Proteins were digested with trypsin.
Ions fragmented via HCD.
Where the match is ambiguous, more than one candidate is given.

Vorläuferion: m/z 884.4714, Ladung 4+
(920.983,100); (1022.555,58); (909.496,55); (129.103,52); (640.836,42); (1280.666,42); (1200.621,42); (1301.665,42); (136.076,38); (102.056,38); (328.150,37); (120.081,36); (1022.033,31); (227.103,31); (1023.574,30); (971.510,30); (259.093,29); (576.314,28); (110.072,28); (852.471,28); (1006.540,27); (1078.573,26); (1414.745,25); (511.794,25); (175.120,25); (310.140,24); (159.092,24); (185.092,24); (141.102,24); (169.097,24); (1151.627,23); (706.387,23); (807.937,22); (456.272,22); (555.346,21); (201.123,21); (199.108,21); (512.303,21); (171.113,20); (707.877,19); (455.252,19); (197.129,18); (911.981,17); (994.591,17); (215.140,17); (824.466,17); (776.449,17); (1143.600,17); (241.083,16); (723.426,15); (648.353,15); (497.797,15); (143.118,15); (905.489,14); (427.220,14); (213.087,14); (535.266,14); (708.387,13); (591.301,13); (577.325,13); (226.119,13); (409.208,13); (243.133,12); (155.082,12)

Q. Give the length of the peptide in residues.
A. 31 residues long.

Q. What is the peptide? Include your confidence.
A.
1. LWRVPAEGLEEVLTTPETVLTGHTEKIC(+57.02)SLR (prob. 99%)

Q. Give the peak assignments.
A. y1 (175.120), y4 (535.266), y5 (648.353), y6 (776.449), y7 (905.489), y8 (1006.540), y9 (1143.600), y10 (1200.621), y11 (1301.665), y12 (1414.745), y12²⁺ (707.877), y14²⁺ (807.937), y16²⁺ (920.983), y17²⁺ (971.510), y18²⁺ (1022.033), y19²⁺ (1078.573), b3 (456.272), b4 (555.346), b6 (723.426), b7 (852.471), b8 (909.496), b8²⁺ (455.252), b9²⁺ (511.794), b10 (1151.627), b10²⁺ (576.314), b11 (1280.666), b11²⁺ (640.836), y16-H2O²⁺ (911.981), internal PA-CO (141.102), internal GL-CO (143.118), internal PA (169.097), internal GL (171.113), internal VP (197.129), internal TP (199.108), internal TV (201.123), internal LT (215.140), internal PE (227.103), internal EE-H2O (241.083), internal LE (243.133), internal EE (259.093), internal TPE-H2O (310.140), internal TPE (328.150), internal PETV (427.220), imm(E) (102.056), imm(H) (110.072), imm(W) (159.092)

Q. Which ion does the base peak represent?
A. At m/z 920.983 the ion is y16²⁺, which denotes the last 16 residues (PETVLTGHTEKICSLR), charge 2+.

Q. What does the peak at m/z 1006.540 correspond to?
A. m/z 1006.540 is assigned as y8, that is, the last 8 residues (TEKICSLR), charge 1+.

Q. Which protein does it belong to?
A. Coronin-7 (CORO7, P57737), residues 571 to 601.